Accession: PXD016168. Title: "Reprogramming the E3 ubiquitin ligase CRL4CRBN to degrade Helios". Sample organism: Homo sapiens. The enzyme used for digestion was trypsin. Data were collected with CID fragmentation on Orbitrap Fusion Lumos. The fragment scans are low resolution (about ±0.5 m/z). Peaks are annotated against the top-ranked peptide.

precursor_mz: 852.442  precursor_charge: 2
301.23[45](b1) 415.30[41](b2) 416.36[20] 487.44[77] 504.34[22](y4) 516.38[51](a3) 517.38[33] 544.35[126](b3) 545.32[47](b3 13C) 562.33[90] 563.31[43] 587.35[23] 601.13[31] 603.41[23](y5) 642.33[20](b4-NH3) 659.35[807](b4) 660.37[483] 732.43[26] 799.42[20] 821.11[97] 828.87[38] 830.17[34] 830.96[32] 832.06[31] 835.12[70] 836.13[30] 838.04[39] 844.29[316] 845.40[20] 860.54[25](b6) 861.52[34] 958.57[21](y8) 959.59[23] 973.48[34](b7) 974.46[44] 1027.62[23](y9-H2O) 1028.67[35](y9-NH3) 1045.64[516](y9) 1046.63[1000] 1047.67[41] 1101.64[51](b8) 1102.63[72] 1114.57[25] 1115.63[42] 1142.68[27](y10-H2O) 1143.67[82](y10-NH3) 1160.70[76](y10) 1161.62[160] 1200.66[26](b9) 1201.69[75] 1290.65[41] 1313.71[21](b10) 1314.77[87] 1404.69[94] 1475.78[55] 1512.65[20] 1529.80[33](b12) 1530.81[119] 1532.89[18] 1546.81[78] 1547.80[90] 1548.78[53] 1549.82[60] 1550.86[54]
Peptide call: (tmt)-ANEN(deam)SNIQVLSER
How sure: 0.99
Runners-up: none
Mods: a TMT 6/10/11-plex tag on the N-terminus and deamidation on N4
Elemental formula: C67[13C]4H119N20[15N]O27
Matched intensity: 36%
Protein match: Pre-mRNA 3'-end-processing factor FIP1 (FIP1L1, Q6UN15)
Protein's organism: Homo sapiens